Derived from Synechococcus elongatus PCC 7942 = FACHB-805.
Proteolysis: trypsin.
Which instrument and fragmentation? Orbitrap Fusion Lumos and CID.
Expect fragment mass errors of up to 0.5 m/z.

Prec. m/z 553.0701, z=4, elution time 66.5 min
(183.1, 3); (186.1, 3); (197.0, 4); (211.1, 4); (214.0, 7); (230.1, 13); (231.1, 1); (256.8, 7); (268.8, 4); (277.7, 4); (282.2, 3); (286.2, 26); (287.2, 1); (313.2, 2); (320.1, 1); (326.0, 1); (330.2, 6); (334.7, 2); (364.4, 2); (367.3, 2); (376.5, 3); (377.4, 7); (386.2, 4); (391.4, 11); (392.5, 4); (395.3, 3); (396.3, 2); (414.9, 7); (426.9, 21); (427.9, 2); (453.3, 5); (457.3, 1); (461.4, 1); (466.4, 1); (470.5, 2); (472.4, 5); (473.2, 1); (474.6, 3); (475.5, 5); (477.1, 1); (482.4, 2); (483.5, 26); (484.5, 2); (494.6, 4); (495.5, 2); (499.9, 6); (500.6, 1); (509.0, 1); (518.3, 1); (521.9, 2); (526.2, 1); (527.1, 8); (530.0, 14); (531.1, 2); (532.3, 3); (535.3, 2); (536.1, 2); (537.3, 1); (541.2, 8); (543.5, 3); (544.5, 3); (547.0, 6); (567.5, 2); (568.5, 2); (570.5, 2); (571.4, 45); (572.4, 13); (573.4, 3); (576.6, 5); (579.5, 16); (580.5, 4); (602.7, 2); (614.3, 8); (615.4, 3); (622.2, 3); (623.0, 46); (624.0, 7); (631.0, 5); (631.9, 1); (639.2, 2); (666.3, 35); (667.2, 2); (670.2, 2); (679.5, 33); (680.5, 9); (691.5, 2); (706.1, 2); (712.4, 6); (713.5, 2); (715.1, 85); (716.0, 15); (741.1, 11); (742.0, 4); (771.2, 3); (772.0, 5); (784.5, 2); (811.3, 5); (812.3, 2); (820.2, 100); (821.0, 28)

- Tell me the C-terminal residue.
  It is lysine (K).

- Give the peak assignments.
  * 530.0 = y7++
* 579.5 = y8++
* 623.0 = y9++
* 679.5 = y10++
* 715.1 = y11++
* 820.2 = y13++
* 666.3 = y14+++
* 214.0 = b2
* 571.4 = b3
* 286.2 = b3++
* 391.4 = b5++
* 426.9 = b6++
* 483.5 = b7++
* 527.1 = b8++
* 741.1 = b12++
* 572.4 = b3 iso1

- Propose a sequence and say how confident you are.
  NVK(+229.16)PIALSVDDVESHK(+229.16)
Probability: 99%

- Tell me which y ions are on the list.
  y7, y8, y9, y10, y11, y13 and y14.

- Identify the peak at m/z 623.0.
  m/z 623.0 represents y9++, namely the last 9 residues (SVDDVESHK), charge 2+.